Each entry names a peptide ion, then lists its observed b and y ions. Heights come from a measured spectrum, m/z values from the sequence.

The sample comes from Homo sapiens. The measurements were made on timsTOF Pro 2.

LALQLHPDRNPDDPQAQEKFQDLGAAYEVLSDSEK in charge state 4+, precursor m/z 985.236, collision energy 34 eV
565.246	60	y5
678.330	34	y6
685.862	100	b12^2
743.376	54	b13^2
777.399	74	y7
906.441	85	y8
1069.505	65	y9
1140.542	83	y10
1221.612	38	b21^2
1227.095	21	y22^2

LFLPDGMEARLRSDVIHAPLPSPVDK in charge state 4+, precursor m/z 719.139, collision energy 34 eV
374.244	46	b3
426.745	70	y8^2
458.261	35	y4
545.293	100	y5
642.346	67	y6
643.345	88	b6
774.385	57	b7
852.483	65	y8
907.485	60	b16^2
1011.533	57	b18^2
1165.128	72	b21^2

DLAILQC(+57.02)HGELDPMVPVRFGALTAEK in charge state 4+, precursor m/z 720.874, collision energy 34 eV
229.118	47	b2
276.155	38	y2
300.155	100	b3
413.239	21	b4
448.240	28	y4
476.239	41	b8^2
526.324	35	b5
561.324	16	y5
594.840	25	y11^2
644.375	38	y12^2
709.895	32	y13^2
758.421	37	y14^2
872.477	23	y16^2
936.998	30	y17^2
951.472	41	b8
965.509	35	y18^2
1008.493	28	b9
1034.038	32	y19^2
1114.054	14	y20^2
1137.536	95	b10
1178.083	22	y21^2
1188.674	30	y11
1365.647	16	b12
1462.699	24	b13

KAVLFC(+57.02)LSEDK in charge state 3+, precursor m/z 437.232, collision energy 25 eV
262.140	61	y2
299.208	41	b3
412.292	78	b4
478.214	46	y4
559.360	67	b5
582.292	10	b10^2
591.297	83	y10^2
591.298	43	y5
719.391	36	b6
751.329	100	y6
832.475	17	b7
898.398	23	y7
919.507	40	b8
1163.577	27	b10